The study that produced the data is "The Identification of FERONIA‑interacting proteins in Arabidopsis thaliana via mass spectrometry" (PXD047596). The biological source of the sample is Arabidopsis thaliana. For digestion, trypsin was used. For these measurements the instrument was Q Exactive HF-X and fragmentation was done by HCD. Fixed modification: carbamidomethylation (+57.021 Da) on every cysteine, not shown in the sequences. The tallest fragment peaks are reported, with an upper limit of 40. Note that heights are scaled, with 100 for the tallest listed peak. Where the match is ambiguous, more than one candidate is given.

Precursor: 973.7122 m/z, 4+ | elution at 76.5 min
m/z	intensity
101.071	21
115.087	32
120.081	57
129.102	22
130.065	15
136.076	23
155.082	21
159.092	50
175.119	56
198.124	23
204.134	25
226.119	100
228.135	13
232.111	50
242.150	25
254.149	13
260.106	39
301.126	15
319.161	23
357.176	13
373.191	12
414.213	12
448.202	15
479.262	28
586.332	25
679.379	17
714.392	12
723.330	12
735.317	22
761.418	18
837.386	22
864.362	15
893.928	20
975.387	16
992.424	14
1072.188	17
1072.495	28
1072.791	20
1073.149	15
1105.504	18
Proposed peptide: CVLDQGIERPSM(ox)GDVLWNLEFALQLQESAEENGK
Match probability: 60%
Neutral mass: 3890.820 Da
Peaks accounted for:
  101.071 imm Q
  120.081 imm F
  129.102 y1-H2O
  159.092 imm W
  204.134 y2
  232.111 a2
  260.106 b2
  357.176 int(LDQ)
  373.191 b3
  414.213 int(LWN)
  837.386 b15++
  893.928 b16++